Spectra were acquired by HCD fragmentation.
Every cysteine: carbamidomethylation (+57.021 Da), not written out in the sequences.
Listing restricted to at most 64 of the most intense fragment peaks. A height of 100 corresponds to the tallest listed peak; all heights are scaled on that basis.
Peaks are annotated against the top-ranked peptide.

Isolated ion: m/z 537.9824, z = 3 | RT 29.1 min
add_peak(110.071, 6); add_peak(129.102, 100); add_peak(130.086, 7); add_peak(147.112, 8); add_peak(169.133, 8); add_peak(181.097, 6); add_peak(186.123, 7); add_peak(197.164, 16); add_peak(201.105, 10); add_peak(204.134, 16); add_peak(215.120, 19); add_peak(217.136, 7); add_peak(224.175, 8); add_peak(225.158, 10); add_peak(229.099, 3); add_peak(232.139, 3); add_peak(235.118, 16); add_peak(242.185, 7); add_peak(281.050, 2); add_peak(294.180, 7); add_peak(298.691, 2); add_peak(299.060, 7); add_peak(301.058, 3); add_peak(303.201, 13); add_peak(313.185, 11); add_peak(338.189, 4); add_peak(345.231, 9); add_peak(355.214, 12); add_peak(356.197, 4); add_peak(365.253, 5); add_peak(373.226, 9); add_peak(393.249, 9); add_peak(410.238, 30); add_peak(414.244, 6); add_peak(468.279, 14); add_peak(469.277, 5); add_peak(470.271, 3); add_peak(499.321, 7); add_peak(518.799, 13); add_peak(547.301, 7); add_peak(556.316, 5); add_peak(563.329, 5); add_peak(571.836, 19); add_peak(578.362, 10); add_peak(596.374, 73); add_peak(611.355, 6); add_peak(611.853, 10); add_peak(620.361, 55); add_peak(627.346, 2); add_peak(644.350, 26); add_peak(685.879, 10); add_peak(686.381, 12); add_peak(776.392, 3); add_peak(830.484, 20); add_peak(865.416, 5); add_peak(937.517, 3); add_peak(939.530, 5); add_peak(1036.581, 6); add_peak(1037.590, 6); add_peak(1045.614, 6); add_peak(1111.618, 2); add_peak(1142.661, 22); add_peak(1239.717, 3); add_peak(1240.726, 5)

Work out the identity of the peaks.
129.102	y1-H2O
596.374	y6
620.361	y12++
410.238	int. PPSK
644.350	int. PPSKPH
1142.661	y11
830.484	y8
571.836	y11++
235.118	int. PH
204.134	y2
303.201	y3
686.381	y13++ 13C
355.214	b3-H2O
313.185	int. PSK
201.105	int. MP-CO
225.158	b2-NH3
611.853	y12-NH3++
685.879	y13++
345.231	a3
373.226	b3
393.249	int. PPVV
147.112	y1
224.175	b2-H2O
499.321	y5
242.185	b2
294.180	int. PPV
130.086	y1-NH3
186.123	y2-H2O
1045.614	y10
110.071	imm H
611.355	y12-H2O++
356.197	b3-NH3
229.099	int. MP
1239.717	y12
298.691	y6++

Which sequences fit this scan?
KIMPPSKPHPPVVGK (near certain)

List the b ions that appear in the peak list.
b2 and b3.

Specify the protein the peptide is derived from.
Fibronectin type 3 and ankyrin repeat domains protein 1 (FANK1, Q8TC84), residues 5 to 19.